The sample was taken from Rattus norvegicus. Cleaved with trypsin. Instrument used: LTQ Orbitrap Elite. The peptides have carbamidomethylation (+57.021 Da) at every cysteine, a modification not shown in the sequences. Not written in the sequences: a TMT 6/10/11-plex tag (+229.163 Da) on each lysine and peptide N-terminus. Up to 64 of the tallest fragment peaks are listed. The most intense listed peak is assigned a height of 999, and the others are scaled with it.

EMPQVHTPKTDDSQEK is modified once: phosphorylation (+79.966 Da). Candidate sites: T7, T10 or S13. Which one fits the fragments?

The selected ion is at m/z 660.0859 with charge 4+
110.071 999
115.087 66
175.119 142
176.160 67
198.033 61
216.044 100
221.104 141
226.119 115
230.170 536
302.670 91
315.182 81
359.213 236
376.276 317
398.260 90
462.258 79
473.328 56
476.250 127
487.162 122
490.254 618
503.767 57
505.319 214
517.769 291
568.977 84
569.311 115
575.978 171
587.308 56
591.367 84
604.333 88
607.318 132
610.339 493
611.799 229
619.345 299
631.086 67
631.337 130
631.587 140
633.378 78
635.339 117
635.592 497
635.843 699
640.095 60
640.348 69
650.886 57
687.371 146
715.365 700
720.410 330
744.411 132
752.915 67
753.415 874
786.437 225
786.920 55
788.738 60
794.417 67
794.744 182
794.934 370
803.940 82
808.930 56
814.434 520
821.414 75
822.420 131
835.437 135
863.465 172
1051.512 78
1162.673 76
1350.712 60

Site: T7. Peptide: EMPQVHT[Phospho]PKTDDSQEK. A modification at T7 accounts for y9++ at 753.415 and y7+ at 1051.512, whereas one at T10 does not. Fits T7, not S13: y4+ at 720.410, y9++ at 753.415 and y5+ at 835.437.

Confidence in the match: very strong, 99%
Annotation: 110.071 (immonium H) | 226.119 (PQ internal) | 230.170 (cleaved tag) | 359.213 (b1+) | 376.276 (y1+) | 462.258 (a2+) | 476.250 (b6++) | 490.254 (b2+) | 505.319 (y2+) | 517.769 (b7-H3PO4++) | 587.308 (b3+) | 633.378 (y3+) | 635.592 (prec-H3PO4++++) | 635.843 (prec-H3PO4++++ M+1) | 687.371 (a4+) | 715.365 (b4+) | 720.410 (y4+) | 744.411 (y9-H2O++) | 753.415 (y9++) | 786.437 (a5+) | 794.934 (y10-H3PO4++) | 814.434 (b5+) | 835.437 (y5+) | 863.465 (y11-H3PO4++) | 1051.512 (y7+)